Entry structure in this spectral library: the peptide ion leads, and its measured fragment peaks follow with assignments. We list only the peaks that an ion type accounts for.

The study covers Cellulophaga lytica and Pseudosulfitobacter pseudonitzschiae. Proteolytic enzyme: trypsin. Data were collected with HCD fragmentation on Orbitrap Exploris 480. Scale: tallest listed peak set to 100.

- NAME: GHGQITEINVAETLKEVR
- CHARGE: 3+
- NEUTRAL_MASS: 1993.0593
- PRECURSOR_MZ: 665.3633
#Product m/z	I %	ion
1501.845	8	y13
1271.740	10	y11
1158.649	41	y10
1044.609	25	y9
950.470	38	b9
945.537	100	y8
900.500	42	y16^2+
874.501	66	y7
836.427	24	b8
807.956	17	y14^2+
751.417	25	y13^2+
745.460	36	y6
723.343	47	b7
705.332	13	b7-18
659.686	11	parent-17^3+
659.364	9	parent-18^3+
646.353	16	y17^3+
644.419	13	y5
636.373	14	y11^2+
594.305	9	b6
579.828	12	y10^2+
531.325	25	y4
525.276	16	b10^2+
522.811	9	y9^2+
493.253	19	b5
475.741	13	b9^2+
473.272	18	y8^2+
403.229	16	y3
401.204	7	int(VAET)
380.168	15	b4
373.235	9	y6^2+
274.187	28	y2
252.108	14	b3
231.099	8	int(TE)
228.134	11	int(IN)
215.141	8	int(IT)
195.088	72	b2
186.088	13	int(GQ)
175.120	15	y1
171.114	9	int(VA)
167.093	17	a2
143.118	11	int(VA-28)
110.071	15	imm. H
102.056	9	imm. E
$$$$
Confidence: 99%

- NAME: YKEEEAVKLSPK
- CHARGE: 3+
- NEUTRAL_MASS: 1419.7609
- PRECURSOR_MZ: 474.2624
#Product m/z	I %	ion
1129.616	4	y10
1000.577	7	y9
871.528	10	y8
849.398	7	b7
750.329	8	b6
742.483	8	y7
679.293	5	b5
671.449	10	y6
629.356	46	y11^2+
620.845	6	y11-17^2+
620.346	5	y11-18^2+
589.309	5	b10^2+
572.376	20	y5
565.309	41	y10^2+
556.304	38	y10-18^2+
554.365	3	y5-18
500.789	9	y9^2+
491.784	4	y9-18^2+
468.590	10	parent-17^3+
468.257	4	parent-18^3+
444.281	11	y4
436.267	4	y8^2+
427.265	4	y8-18^2+
426.272	3	y4-18
421.209	4	b3
419.906	13	y11^3+
388.135	3	int(EEE)
371.744	7	y7^2+
370.125	3	int(EEE-18)
331.197	10	y3
292.167	8	b2
286.693	5	y5^2+
275.139	4	b2-17
259.093	5	int(EE)
244.165	19	y2
241.081	6	int(EE-18)
231.098	5	int(EE-28)
226.156	3	y2-18
147.113	14	y1
136.076	58	imm. Y
130.087	3	y1-17
129.102	100	y1-18
102.055	5	imm. E
$$$$
Confidence: 99%

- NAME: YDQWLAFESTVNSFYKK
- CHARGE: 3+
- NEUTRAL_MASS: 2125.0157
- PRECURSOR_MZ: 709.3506
#Product m/z	I %	ion
1420.709	26	y12
1349.673	17	y11
1202.595	36	y10
1073.557	41	y9
986.536	25	y8
915.972	20	y15-17^2+
885.484	22	y7
860.440	21	y14^2+
786.419	40	y6
767.403	35	y13^2+
675.342	28	y11^2+
672.374	12	y5
430.175	15	int(DQW)
407.157	33	b3
279.097	28	b2
251.104	27	a2
147.114	20	y1
136.076	100	imm. Y
129.102	32	y1-18
120.081	53	imm. F
102.055	14	imm. E
101.071	29	imm. Q
$$$$
Confidence: 99%